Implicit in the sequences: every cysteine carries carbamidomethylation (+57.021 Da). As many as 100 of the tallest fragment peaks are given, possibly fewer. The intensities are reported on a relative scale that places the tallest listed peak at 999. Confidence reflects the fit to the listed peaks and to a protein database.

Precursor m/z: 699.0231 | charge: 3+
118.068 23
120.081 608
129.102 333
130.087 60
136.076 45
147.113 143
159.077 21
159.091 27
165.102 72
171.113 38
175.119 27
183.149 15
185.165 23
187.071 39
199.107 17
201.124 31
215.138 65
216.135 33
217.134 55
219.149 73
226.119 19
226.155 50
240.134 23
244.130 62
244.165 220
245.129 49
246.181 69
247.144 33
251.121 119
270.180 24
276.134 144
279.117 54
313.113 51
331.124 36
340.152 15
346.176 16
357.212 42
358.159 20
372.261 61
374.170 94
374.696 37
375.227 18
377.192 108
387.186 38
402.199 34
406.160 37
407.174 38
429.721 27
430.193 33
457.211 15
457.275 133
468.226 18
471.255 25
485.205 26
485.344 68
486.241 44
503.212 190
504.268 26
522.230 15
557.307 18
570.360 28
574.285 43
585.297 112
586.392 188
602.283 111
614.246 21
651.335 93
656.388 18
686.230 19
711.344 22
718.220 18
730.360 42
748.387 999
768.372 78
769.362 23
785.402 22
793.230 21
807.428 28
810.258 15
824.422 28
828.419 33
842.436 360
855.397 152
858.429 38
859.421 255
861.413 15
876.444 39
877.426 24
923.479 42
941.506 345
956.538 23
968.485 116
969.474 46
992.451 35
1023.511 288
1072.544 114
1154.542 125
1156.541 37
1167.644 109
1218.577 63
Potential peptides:
* GGNKEVLSGVMFQPFEEVK	secure, 99%
Mods: none; Elemental formula: C94H147N23O29S; Monoisotopic mass: 2094.0456 Da; Mass error: +0.9 ppm; Bond coverage: 11 of 18; Protein match: Ferritin (LOC100837024, I1IV67); Position in protein: 43-61; Species: Brachypodium distachyon; Precursor neutral mass: 2094.047 Da; Order taken from the database: G1-V6, L7-G9
Annotation:
imm F: 120.081
y1-H2O: 129.102
y1-NH3: 130.087
y1: 147.113
LS internal: 201.124
PF-CO internal: 217.134
QP internal: 226.119
SGV internal: 244.130
PF internal: 245.129
y2: 246.181
MF-CO internal: 251.121
FQ internal: 276.134
MF internal: 279.117
EEV-H2O internal: 340.152
y3-H2O: 357.212
EEV internal: 358.159
PFE internal: 374.170
y6(2+): 374.696
y3: 375.227
FEE internal: 406.160
MFQ internal: 407.174
y7-H2O(2+): 429.721
b10(2+): 471.255
PFEE internal: 503.212
y4: 504.268
a6: 557.307
b6: 585.297
PFEEV internal: 602.283
y5: 651.335
y6: 748.387
b9-H2O: 824.422
b9: 842.436
y7-H2O: 858.429
y7-NH3: 859.421
y7: 876.444
b10: 941.506
y8: 1023.511
b11: 1072.544
y9: 1154.542

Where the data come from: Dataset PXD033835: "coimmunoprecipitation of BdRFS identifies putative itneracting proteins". The sample analysed here came from Brachypodium distachyon. Recorded for this sample: material: leaf; health: healthy; extract: co-immunoprecipitation eluate, in-gel trypsin digest. The digest was prepared with trypsin. Instrument for these spectra: Q Exactive HF. The peak lists were processed by MaxQuant, which moves fragments of known charge to their 1+ m/z.